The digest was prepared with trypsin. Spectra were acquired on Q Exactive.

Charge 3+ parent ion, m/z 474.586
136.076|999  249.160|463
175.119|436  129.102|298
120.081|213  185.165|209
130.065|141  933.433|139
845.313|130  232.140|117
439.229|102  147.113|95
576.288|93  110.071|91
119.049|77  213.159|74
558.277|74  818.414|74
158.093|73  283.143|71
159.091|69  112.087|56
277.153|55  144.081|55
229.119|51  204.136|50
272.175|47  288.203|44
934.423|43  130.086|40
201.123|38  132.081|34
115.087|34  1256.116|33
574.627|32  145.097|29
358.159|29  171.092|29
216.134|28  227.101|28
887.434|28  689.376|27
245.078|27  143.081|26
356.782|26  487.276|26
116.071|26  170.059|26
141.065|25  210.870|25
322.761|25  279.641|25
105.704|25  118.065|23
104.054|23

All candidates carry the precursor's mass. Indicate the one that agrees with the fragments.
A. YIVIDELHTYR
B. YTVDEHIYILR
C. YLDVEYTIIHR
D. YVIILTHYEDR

The answer is YIVIDELHTYR, option A. Ion matches (b and y): 7 for A, 2 for B, 2 for C and 2 for D.

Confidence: confident, 99%
Assignments: 110.071: Imm-H, 112.087: Imm-R-NH3, 136.076: Imm-Y, 158.093: y_1-NH3, 175.119: y_1, 185.165: int. IV-CO, 201.123: int. ID-CO, 213.159: int. IV, 229.119: int. ID, 245.078: int. DE, 249.160: a_2, 277.153: b_2, 279.641: y_4-H2O^2+, 358.159: int. IDE, 439.229: y_3, 558.277: y_4-H2O, 576.288: y_4, 689.376: y_5, 818.414: y_6, 933.433: y_7